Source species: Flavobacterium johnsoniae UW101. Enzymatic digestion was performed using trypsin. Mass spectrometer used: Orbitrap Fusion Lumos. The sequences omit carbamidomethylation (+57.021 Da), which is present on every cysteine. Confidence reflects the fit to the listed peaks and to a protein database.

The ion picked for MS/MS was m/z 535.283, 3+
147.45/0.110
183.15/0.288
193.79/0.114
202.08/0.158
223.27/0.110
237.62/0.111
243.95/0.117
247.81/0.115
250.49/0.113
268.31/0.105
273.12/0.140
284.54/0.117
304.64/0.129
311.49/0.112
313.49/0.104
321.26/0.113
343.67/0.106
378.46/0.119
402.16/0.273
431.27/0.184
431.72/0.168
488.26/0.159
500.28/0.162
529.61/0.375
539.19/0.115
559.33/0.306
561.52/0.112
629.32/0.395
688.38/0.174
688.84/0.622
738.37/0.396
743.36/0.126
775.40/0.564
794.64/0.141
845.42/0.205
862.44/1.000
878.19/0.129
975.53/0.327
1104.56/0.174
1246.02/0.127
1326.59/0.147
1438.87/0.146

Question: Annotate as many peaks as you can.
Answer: 202.08 -> SN internal, 273.12 -> SNA internal, 402.16 -> SNAE internal, 431.27 -> y3, 431.72 -> y7^2+, 488.26 -> y8^2+, 500.28 -> b5, 529.61 -> parent-NH3^3+, 559.33 -> y4, 629.32 -> b6, 688.38 -> y5, 688.84 -> y12^2+, 738.37 -> y13^2+, 775.40 -> y6, 845.42 -> y7-NH3, 862.44 -> y7, 975.53 -> y8, 1104.56 -> y9

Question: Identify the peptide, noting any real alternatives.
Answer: {"KVSNAEISSEQQRK": "99%"}

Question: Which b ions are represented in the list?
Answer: b5 and b6.

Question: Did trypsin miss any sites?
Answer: 2, after K1 and R13.

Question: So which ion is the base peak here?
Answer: At m/z 862.44: y7, corresponding to the last 7 residues (SSEQQRK), charge 1+.